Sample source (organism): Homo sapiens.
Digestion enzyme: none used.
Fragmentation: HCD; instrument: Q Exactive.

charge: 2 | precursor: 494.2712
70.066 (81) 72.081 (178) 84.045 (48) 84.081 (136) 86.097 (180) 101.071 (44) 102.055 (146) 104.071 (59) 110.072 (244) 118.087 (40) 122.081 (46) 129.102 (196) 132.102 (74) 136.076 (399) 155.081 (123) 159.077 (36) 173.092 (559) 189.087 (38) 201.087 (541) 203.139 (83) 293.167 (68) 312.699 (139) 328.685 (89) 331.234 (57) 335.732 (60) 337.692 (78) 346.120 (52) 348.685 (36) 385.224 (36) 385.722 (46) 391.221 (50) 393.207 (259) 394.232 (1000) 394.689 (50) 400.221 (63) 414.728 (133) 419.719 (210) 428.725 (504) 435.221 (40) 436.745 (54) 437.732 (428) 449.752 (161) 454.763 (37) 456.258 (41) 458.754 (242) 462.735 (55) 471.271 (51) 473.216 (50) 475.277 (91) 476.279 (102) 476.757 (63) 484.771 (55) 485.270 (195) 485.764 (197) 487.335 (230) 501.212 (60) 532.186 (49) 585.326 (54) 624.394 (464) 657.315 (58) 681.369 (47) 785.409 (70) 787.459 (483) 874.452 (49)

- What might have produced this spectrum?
  AEYHRKAL
Confidence: 99%
Runners-up: none

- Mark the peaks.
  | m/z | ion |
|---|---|
| 84.045 | immonium E-H2O |
| 84.081 | immonium K-NH3 |
| 86.097 | immonium L/I |
| 102.055 | immonium E |
| 110.072 | immonium H |
| 132.102 | y1 |
| 136.076 | immonium Y |
| 173.092 | a2 |
| 201.087 | b2 |
| 203.139 | y2 |
| 312.699 | y5^2+ |
| 331.234 | y3 |
| 385.722 | y6-NH3^2+ |
| 393.207 | b6^2+ |
| 394.232 | y6^2+ |
| 419.719 | b7-H2O^2+ |
| 428.725 | b7^2+ |
| 449.752 | y7-H2O^2+ |
| 458.754 | y7^2+ |
| 473.216 | a4 |
| 485.270 | parent-H2O^2+ |
| 485.764 | parent-NH3^2+ |
| 487.335 | y4 |
| 501.212 | b4 |
| 585.326 | int YHRK |
| 624.394 | y5 |
| 657.315 | b5 |
| 785.409 | b6 |
| 787.459 | y6 |

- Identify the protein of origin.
  Mortality factor 4-like protein 2 (MORF4L2, Q15014), residues 281 to 288.

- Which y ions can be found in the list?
  y1, y2, y3, y4, y5, y6 and y7.

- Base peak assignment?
  The ion y6^2+ accounts for m/z 394.232: the last 6 residues (YHRKAL), charge 2+.

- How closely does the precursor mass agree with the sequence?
  Calculated m/z 494.2722 implies an error of -1.9 ppm.